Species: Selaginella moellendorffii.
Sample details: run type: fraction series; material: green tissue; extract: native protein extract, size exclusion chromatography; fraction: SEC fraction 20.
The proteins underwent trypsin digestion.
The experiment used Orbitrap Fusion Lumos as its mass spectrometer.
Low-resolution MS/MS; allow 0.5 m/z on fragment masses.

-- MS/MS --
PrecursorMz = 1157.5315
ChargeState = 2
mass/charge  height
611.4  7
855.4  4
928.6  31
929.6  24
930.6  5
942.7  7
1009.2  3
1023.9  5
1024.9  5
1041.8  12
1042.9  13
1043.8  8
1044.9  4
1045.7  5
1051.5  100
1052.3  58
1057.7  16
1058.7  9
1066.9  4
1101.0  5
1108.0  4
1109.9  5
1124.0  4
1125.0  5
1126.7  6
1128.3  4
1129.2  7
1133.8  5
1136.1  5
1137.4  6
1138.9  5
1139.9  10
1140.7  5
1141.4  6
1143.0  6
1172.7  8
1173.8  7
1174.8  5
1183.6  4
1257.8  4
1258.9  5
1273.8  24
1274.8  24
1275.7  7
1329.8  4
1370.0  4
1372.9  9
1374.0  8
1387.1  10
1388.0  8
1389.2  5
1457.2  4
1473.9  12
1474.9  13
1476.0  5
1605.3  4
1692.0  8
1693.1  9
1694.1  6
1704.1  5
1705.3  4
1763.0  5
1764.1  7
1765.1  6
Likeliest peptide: NVPLQASMTVTDEPGYYEDGK
Reliability: 99%
Mods: none
Calculated monoisotopic mass: 2313.0471 Da
Mass error: +0.6 ppm
Share of listed intensity explained: 45%
Observed mass: 2313.048 Da
Assignments: y5 (611.4), y8 (928.6), y9 (1057.7), y10 (1172.7), y11 (1273.8), y12 (1372.9), y13 (1473.9), y15 (1692.0), y16 (1763.0), b9 (942.7), b10 (1041.8), b11 (1143.0), b12 (1257.8), b13 (1387.1), b16 (1704.1), b10-H2O (1023.9), b11-H2O (1125.0), b13-NH3 (1370.0), y8 isotope (929.6), y9 isotope (1058.7), y10 isotope (1173.8), y11 isotope (1274.8), y12 isotope (1374.0), b13 isotope (1388.0), y13 isotope (1474.9), y15 isotope (1693.1), b16 isotope (1705.3)